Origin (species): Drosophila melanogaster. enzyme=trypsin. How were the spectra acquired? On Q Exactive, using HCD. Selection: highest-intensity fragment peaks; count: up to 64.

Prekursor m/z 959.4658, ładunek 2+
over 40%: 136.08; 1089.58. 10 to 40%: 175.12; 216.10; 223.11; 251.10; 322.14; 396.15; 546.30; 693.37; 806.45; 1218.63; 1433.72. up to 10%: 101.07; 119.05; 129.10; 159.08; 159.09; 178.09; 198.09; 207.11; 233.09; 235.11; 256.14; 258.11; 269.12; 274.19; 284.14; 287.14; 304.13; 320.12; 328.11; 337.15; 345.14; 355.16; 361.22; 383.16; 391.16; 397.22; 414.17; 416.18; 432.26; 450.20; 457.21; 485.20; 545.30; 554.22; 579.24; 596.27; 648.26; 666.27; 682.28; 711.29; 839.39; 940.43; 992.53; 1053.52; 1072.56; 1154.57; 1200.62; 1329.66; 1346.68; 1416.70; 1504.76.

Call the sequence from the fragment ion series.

Precursor record: m/z 959.4658 | charge 2+ | neutral mass 1916.917 Da.

y series, read from the C-terminus, beginning at water plus a proton (19.018):
y1 175.12: +156.10 = R
y2 274.19: +99.07 = V
y3 361.22: +87.03 = S
y4 432.26: +71.04 = A
y5 546.30: +114.04 = N
y6 693.37: +147.07 = F
y7 806.45: +113.08 = L/I
y8 992.53: +186.08 = W
y9 1089.58: +97.05 = P
y10 1218.63: +129.05 = E
y11 1346.68: +128.05 = Q
y12 1433.72: +87.04 = S
y13 1504.76: +71.04 = A
Last y -> MH+ (whole peptide): 413.16 = an unread stretch

From a start of one proton (1.007), the b ions read from the N-terminal end:
b2 251.10: +250.09 = a gap (could be C + F, or S + Y, in either order)
b3 414.17: +163.07 = Y
b4 485.20: +71.03 = A

From these steps alone: <250.09>YASQEPWLFNASVR. L = Leu or Ile.

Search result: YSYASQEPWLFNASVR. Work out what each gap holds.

250.09 = YS (calculated 250.095)
Calculated mass 1916.906 Da; observed 1916.917 Da.

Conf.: very likely, 90%
Identified fragments: [(175.12, "y(1)"), (274.19, "y(2)"), (361.22, "y(3)"), (432.26, "y(4)"), (546.30, "y(5)"), (693.37, "y(6)"), (806.45, "y(7)"), (992.53, "y(8)"), (1089.58, "y(9)"), (545.30, "y(9) 2+"), (1218.63, "y(10)"), (1346.68, "y(11)"), (1433.72, "y(12)"), (1504.76, "y(13)"), (251.10, "b(2)"), (414.17, "b(3)"), (485.20, "b(4)"), (1072.56, "y(9)-NH3"), (1200.62, "y(10)-H2O"), (1329.66, "y(11)-NH3"), (1416.70, "y(12)-NH3"), (233.09, "b(2)-H2O"), (396.15, "b(3)-H2O"), (554.22, "b(5)-H2O"), (682.28, "b(6)-H2O"), (223.11, "a(2)"), (457.21, "a(4)"), (159.08, "int. AS"), (198.09, "int. SQ-H2O"), (207.11, "int. YA-CO"), (216.10, "int. SQ"), (235.11, "int. YA"), (256.14, "int. PW-CO"), (258.11, "int. QE"), (269.12, "int. ASQ-H2O"), (284.14, "int. PW"), (287.14, "int. ASQ"), (304.13, "int. SYA-H2O"), (322.14, "int. SYA"), (337.15, "int. QEP-H2O"), (345.14, "int. SQE"), (355.16, "int. QEP"), (397.22, "int. PWL"), (416.18, "int. ASQE"), (450.20, "int. YASQ"), (101.07, "immonium Q"), (136.08, "immonium Y"), (159.09, "immonium W")]